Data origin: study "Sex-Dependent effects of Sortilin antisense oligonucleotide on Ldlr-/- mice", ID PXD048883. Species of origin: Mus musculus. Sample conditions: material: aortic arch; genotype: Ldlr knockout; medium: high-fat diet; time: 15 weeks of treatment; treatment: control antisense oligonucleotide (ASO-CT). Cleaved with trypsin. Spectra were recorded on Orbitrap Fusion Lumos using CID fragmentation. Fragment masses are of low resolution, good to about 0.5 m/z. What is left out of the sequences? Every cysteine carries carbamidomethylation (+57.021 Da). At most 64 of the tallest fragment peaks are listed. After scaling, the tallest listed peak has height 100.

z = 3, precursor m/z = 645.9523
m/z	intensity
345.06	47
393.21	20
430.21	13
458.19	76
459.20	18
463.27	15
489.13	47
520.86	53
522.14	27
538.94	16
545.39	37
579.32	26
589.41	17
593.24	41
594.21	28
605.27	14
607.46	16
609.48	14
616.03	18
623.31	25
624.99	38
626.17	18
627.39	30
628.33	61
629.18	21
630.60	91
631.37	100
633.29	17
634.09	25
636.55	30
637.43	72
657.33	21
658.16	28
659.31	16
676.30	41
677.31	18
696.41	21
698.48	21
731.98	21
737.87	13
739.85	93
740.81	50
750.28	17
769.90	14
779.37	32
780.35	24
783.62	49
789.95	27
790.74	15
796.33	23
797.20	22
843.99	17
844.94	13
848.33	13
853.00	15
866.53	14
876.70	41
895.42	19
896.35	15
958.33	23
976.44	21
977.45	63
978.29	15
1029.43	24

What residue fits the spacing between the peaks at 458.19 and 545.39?
The difference is 87.20, which corresponds to serine (S), residue mass 87.03.

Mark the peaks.
345.06 = b3, 393.21 = y3, 458.19 = b4, 459.20 = b4 M+1, 520.86 = y9(2+), 522.14 = y4, 545.39 = b5, 579.32 = b10(2+), 593.24 = y5, 630.60 = y11(2+), 658.16 = b6-H2O, 676.30 = b6, 677.31 = b6 M+1, 696.41 = y12(2+), 739.85 = y13(2+), 779.37 = y7, 796.33 = y14(2+), 853.00 = y15(2+)

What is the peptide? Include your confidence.
ACLISMGYNM[Oxidation]GEAEFAR
Probability correct: 98%

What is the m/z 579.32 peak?
The ion observed at m/z 579.32 is b10(2+). It represents the first 10 residues (ACLISMGYNM), charge 2+.

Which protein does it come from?
F-actin cross-linking protein (Actn1, A1BN54), residues 773 to 789.